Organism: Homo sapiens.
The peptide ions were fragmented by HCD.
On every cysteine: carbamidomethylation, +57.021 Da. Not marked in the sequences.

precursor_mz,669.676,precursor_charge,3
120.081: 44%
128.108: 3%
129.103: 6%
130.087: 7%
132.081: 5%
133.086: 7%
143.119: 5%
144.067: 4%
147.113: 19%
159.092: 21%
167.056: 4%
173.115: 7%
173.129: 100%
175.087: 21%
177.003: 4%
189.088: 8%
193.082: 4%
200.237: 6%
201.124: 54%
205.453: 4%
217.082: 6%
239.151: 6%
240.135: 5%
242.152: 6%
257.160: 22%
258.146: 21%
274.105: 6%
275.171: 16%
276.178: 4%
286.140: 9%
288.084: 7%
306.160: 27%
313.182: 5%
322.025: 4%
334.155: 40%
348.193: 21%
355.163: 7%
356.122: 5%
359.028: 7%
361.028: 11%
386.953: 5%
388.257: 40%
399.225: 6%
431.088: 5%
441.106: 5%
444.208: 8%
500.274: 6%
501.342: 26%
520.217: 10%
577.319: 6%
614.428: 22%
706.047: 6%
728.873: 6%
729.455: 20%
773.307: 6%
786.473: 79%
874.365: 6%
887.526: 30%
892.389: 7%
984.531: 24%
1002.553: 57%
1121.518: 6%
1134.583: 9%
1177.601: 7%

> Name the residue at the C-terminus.
Lysine, K.

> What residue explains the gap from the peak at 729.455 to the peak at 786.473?
The spacing comes out at 57.018. That corresponds to glycine (G), residue mass 57.021.

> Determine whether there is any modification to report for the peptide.
None to report.

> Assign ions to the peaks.
147.113	y1
275.171	y2
388.257	y3
501.342	y4
614.428	y5
729.455	y6
786.473	y7
887.526	y8
1002.553	y9
201.124	b2
348.193	b3
892.389	b8
129.103	y1-H2O
130.087	y1-NH3
257.160	y2-H2O
258.146	y2-NH3
984.531	y9-H2O
728.873	y14-NH3++
874.365	b8-H2O
173.129	a2
189.088	internal DT-CO
217.082	internal DT
242.152	internal LQ
274.105	internal DTG
286.140	internal DGL
288.084	internal DDG
306.160	internal FW-CO
334.155	internal FW
399.225	internal GDLL
120.081	imm. F
159.092	imm. W

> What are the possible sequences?
SIFWADDGLDTGDLLLQK, probability 99%

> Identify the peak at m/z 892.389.
It is b8 at m/z 892.389: the first 8 residues (SIFWADDG), charge 1+.

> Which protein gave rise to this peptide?
Cytosolic 10-formyltetrahydrofolate dehydrogenase (ALDH1L1, O75891), residues 133 to 150.

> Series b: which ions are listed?
b2, b3 and b8.

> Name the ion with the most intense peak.
The m/z 173.129 peak is a2, meaning the first 2 residues (SI), charge 1+, minus CO.